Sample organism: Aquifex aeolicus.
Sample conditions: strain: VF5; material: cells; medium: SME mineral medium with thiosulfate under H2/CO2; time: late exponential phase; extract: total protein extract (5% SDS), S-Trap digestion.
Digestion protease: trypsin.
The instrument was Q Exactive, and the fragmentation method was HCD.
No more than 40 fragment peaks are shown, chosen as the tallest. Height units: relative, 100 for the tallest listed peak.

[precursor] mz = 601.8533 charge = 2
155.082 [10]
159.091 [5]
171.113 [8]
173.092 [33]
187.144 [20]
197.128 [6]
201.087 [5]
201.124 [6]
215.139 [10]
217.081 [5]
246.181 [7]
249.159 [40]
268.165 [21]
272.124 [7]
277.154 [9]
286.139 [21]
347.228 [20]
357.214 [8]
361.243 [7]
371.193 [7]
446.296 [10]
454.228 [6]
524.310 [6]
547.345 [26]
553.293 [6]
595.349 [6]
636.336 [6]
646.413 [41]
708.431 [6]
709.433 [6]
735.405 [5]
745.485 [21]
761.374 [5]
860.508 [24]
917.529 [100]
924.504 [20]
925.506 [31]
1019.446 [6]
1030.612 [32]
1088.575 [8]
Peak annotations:
b_2-H2O	155.08
internal LG	171.11
b_2	173.09
internal TL-CO	187.14
internal TL-H2O	197.13
internal VT	201.12
internal TL	215.14
y_2	246.18
b_3-H2O	268.17
internal GDV	272.12
internal LGD	286.14
y_3	347.23
internal GDVV	371.19
y_4	446.30
y_5	547.35
y_6	646.41
y_7	745.49
y_8	860.51
y_9	917.53
y_10	1030.61
Leading candidate: ATLGDVVTVTVK - 99%
Modified residues: none; Precursor error: +0.2 ppm; Intensity explained: 69%; Cleavages seen: 9 of 11; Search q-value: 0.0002; Source protein: Large ribosomal subunit protein uL14 (rplN, O67570); Protein positions: 32-43; Cleavage: one end was not made by the enzyme